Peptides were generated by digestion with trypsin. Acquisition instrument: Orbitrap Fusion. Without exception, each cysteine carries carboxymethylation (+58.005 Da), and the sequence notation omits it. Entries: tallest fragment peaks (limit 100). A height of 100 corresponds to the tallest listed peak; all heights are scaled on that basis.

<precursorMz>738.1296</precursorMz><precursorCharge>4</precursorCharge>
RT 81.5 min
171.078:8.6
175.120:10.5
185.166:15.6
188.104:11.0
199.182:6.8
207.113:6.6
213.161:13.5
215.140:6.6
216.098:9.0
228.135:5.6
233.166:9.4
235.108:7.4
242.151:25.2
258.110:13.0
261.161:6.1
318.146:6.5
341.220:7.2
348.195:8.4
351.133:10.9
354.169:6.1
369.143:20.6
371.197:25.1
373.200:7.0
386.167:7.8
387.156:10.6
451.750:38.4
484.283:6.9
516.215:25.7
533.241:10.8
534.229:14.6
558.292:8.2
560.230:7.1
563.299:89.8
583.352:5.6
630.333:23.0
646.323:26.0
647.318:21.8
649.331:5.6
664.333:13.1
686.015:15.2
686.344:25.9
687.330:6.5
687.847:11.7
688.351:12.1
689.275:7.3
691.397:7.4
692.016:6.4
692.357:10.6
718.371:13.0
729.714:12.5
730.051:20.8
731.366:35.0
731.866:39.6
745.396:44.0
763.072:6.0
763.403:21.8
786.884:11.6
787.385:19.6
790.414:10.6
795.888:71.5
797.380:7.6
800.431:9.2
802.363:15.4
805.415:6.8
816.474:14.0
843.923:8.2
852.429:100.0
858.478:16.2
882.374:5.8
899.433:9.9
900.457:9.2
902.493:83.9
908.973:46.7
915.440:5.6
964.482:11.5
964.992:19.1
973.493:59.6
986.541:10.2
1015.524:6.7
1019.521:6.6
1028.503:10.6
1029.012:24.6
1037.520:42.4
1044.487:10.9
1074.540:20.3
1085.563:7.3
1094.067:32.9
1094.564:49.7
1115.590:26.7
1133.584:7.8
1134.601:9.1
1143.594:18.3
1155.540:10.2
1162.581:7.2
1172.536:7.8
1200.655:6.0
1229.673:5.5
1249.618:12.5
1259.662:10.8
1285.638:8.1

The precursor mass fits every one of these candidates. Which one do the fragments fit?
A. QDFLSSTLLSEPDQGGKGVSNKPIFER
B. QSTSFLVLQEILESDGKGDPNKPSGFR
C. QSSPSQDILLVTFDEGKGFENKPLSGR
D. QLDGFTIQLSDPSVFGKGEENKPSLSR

B

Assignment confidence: high, 99%
Fragment ions:
m/z 175.120: y1+
m/z 563.299: y5+
m/z 691.397: y6+
m/z 902.493: y8+
m/z 451.750: y8++
m/z 1074.540: y10+
m/z 1259.662: y12+
m/z 630.333: y12++
m/z 687.847: y13++
m/z 731.366: y14++
m/z 795.888: y15++
m/z 852.429: y16++
m/z 908.973: y17++
m/z 973.493: y18++
m/z 649.331: y18+++
m/z 1037.520: y19++
m/z 692.016: y19+++
m/z 1094.067: y20++
m/z 729.714: y20+++
m/z 1143.594: y21++
m/z 800.431: y22+++
m/z 216.098: b2+
m/z 664.333: b6+
m/z 763.403: b7+
m/z 1133.584: b10+
m/z 786.884: y15-H2O++
m/z 843.923: y16-NH3++
m/z 900.457: y17-NH3++
m/z 964.482: y18-H2O++
m/z 964.992: y18-NH3++
m/z 1029.012: y19-NH3++
m/z 1085.563: y20-NH3++
m/z 1134.601: y21-H2O++
m/z 386.167: b4-H2O+
m/z 387.156: b4-NH3+
m/z 533.241: b5-H2O+
m/z 534.229: b5-NH3+
m/z 646.323: b6-H2O+
m/z 647.318: b6-NH3+
m/z 745.396: b7-H2O+
m/z 858.478: b8-H2O+
m/z 986.541: b9-H2O+
m/z 1115.590: b10-H2O+
m/z 1015.524: b19-H2O++
m/z 188.104: a2+
m/z 185.166: internal LV-CO
m/z 207.113: internal SF-CO
m/z 213.161: internal LV
m/z 233.166: internal FL-CO
m/z 235.108: internal SF
m/z 242.151: internal LQ
m/z 258.110: internal QE
m/z 261.161: internal FL
m/z 341.220: internal VLQ
m/z 348.195: internal SFL
m/z 371.197: internal LQE
m/z 484.283: internal LQEI
m/z 688.351: y13++ M+1
m/z 730.051: y20+++ M+1
m/z 731.866: y14++ M+1
m/z 787.385: y15-H2O++ M+1
m/z 1094.564: y20++ M+1